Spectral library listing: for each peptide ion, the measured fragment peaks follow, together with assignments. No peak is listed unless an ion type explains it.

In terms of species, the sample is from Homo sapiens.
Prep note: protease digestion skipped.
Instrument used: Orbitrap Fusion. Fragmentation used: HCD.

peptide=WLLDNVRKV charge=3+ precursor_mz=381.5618
843.504=8.6% <y7>
741.392=1.3% <b6>
730.421=32.7% <y6>
713.394=5.3% <y6-NH3>
712.411=1.5% <y6-H2O>
615.394=15.7% <y5>
598.368=3.6% <y5-NH3>
501.352=6.2% <y4>
498.316=2.5% <int NVRK>
485.248=2.1% <int DNVR>
484.325=2.1% <y4-NH3>
478.799=43.5% <y8²⁺>
422.257=45.5% <y7²⁺>
402.283=7.6% <y3>
385.256=3.0% <a3>
384.274=1.6% <y3-H2O>
375.886=100.0% <precursor-NH3³⁺>
370.217=2.3% <int NVR>
365.714=5.7% <y6²⁺>
308.201=6.6% <y5²⁺>
300.171=4.4% <b2>
285.203=1.4% <int RK>
272.176=15.3% <a2>
246.182=3.6% <y2>
230.077=6.1% <int DN>
229.118=3.0% <int LD>
227.176=2.3% <int LL>
214.119=1.2% <int NV>
201.124=2.2% <int LD-CO>
199.181=12.0% <int LL-CO>
186.124=2.7% <int NV-CO>
159.092=54.2% <W immonium>
118.086=2.6% <y1>
112.087=4.1% <R-NH3 immonium>
88.039=5.1% <D immonium>
87.055=3.3% <N immonium>
86.096=69.3% <L/I immonium>
84.081=7.5% <K-NH3 immonium>
Chance of being right: 0.99

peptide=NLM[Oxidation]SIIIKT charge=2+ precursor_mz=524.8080
821.479=45.1% <y7>
801.453=21.8% <b7>
784.429=4.6% <b7-NH3>
783.444=5.2% <b7-H2O>
757.480=8.8% <y7-CH4SO>
688.369=15.2% <b6>
674.444=17.6% <y6>
671.349=3.8% <b6-NH3>
587.411=3.5% <y5>
575.286=8.2% <b5>
557.276=11.2% <b5-H2O>
515.803=15.2% <precursor-H2O²⁺>
474.329=11.9% <y4>
467.786=6.1% <y8²⁺>
465.278=12.1% <b8²⁺>
462.202=4.4% <b4>
461.243=8.5% <int LM[Oxidation]SI>
444.191=5.9% <b4-H2O>
375.170=8.2% <b3>
361.245=14.3% <y3>
358.143=5.6% <b3-NH3>
348.159=22.0% <int LM[Oxidation]S>
343.234=4.4% <y3-H2O>
330.148=8.6% <int LM[Oxidation]S-H2O>
314.208=9.1% <int SII>
311.172=4.1% <b3-CH4SO>
248.161=51.0% <y2>
231.134=3.4% <y2-NH3>
230.150=5.7% <y2-H2O>
228.134=25.9% <b2>
211.108=3.6% <b2-NH3>
200.139=61.8% <a2>
120.065=5.9% <y1>
102.055=4.2% <y1-H2O>
87.055=5.1% <a1>
86.096=100.0% <L/I immonium>
84.081=47.7% <K-NH3 immonium>
Chance of being right: 0.99